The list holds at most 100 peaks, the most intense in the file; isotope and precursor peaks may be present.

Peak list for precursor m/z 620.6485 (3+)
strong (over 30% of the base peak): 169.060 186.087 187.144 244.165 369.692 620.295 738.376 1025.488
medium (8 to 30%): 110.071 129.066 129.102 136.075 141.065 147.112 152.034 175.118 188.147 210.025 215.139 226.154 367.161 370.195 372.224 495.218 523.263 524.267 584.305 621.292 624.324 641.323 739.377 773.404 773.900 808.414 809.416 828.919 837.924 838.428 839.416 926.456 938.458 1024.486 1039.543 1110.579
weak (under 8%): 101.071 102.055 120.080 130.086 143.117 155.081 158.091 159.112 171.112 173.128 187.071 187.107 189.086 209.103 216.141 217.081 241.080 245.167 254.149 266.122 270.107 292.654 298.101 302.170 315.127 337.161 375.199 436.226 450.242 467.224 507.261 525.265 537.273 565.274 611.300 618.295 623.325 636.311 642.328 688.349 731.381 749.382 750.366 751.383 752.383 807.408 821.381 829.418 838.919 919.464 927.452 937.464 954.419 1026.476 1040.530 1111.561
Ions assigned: 147.112 is y1 | 244.165 is y2 | 372.224 is y4 | 584.305 is y6 | 292.654 is y6++ | 641.323 is y7 | 738.376 is y8 | 369.692 is y8++ | 839.416 is y9 | 926.456 is y10 | 1039.543 is y11 | 1110.579 is y12 | 624.324 is y13++ | 688.349 is y15++ | 773.404 is y17++ | 837.924 is y18++ | 186.087 is b2 | 315.127 is b3 | 821.381 is b9 | 129.102 is y1-H2O | 130.086 is y1-NH3 | 226.154 is y2-H2O | 828.919 is y18-H2O++ | 169.060 is b2-NH3 | 298.101 is b3-NH3 | 467.224 is b5-H2O | 367.161 is b8-NH3++ | 158.091 is a2 | 129.066 is GA internal | 143.117 is GL-CO internal | 155.081 is PG internal | 171.112 is GL internal | 187.071 is EG internal | 189.086 is ST internal | 209.103 is AH internal | 266.122 is GAH internal | 270.107 is GPD internal | 302.170 is LST internal | 337.161 is GAHA internal | 495.218 is PGPDGA internal | 101.071 is immonium Q | 102.055 is immonium E | 110.071 is immonium H | 245.167 is y2 isotope | 370.195 is y8++ isotope | 642.328 is y7 isotope | 739.377 is y8 isotope | 773.900 is y17++ isotope | 829.418 is y18-H2O++ isotope | 838.428 is y18++ isotope | 927.452 is y10 isotope
Leading candidate: GQEGLGAHALSTPGPDGAPK - very high, 99%
Molecular formula: C79H126N24O28
Calculated monoisotopic mass: 1858.9173 Da
Share of listed intensity explained: 55%
Precursor neutral mass: 1858.924 Da
Stretches of unproven order: G1-Q2, G4-L5, G6-A7, P15-D16, G17-A18

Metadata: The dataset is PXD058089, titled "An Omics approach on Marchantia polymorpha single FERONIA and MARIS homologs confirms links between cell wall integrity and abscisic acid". Sampled organism(s): Marchantia polymorpha. Recorded for this sample: run type: fraction series; material: thallus with rhizoids; pooled conditions: Tak-1, Tak-2, Mpfer-1, Mpmri-1; extract: strong cation exchange fractionation; fraction: SCX fraction 7. The enzyme used for digestion was trypsin. Peptides were fragmented with HCD and the spectra were recorded on Q Exactive Plus.